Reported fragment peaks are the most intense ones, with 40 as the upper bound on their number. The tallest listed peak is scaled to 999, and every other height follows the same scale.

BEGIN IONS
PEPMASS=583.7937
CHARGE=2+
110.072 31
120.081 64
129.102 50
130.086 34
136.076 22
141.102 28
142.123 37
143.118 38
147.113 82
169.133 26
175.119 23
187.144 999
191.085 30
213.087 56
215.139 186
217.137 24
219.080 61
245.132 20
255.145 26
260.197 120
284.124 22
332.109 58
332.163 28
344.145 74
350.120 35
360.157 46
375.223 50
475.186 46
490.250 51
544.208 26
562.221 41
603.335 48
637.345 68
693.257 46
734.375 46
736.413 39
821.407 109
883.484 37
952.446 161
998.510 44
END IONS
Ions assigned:
ion	m/z
y1	147.113
y2	260.197
y3	375.223
y4	490.250
y5	603.335
y6	734.375
y7	821.407
y8	952.446
b2	215.139
y1-H2O	129.102
y1-NH3	130.086
a2	187.144
MS-CO internal	191.085
IM-CO internal	217.137
MS internal	219.080
IM internal	245.132
MSM-H2O internal	332.109
IMS internal	332.163
LDD internal	344.145
MSM internal	350.120
MLD internal	360.157
MLDD internal	475.186
Match: TIMSMLDDIK (firm)
Share of listed intensity explained: 78%
Backbone bonds with an ion: 8 of 9
Precursor neutral mass: 1165.573 Da
Order not fixed by the main ion series: T1-I2

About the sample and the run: The study covers Spodoptera frugiperda and Trichoplusia ni. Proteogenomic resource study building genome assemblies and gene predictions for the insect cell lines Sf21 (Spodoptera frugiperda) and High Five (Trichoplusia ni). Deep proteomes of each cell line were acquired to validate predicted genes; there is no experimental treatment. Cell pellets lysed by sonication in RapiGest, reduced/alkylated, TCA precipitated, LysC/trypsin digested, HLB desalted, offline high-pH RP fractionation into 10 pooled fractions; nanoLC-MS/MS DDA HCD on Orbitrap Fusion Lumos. Enzyme used for proteolysis: trypsin. Peaks come from MaxQuant's processed lists, in which most multiply charged fragments are given as 1+.